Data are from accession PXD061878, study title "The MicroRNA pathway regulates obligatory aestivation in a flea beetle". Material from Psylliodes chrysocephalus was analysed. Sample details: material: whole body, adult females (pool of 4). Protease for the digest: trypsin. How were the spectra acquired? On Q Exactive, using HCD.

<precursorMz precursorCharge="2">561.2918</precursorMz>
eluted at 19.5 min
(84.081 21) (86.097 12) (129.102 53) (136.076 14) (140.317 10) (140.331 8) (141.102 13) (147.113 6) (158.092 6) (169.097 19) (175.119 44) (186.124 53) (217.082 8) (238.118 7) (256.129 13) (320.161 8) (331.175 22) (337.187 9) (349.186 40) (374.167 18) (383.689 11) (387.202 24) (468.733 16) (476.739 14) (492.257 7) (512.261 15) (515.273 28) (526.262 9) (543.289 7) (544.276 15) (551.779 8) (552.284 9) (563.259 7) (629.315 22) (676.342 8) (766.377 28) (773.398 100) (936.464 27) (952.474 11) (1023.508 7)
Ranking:
1) GKYPLEC[Carbamidomethyl]VR, very strong
Modifications: carbamidomethylation on C7
Chemical formula: C49H80N14O14S
Precursor error: -0.8 ppm
Neutral mass: 1120.569 Da
Order not shown by the fragments: G1-K2, E6-V8
Peak annotations:
84.081 immonium K-NH3
86.097 immonium L/I
136.076 immonium Y
158.092 y1-NH3
169.097 b2-NH3
175.119 y1
186.124 b2
331.175 b3-H2O
349.186 b3
387.202 y6 2+
468.733 y7 2+
552.284 precursor-H2O 2+
563.259 y4
676.342 y5
773.398 y6
936.464 y7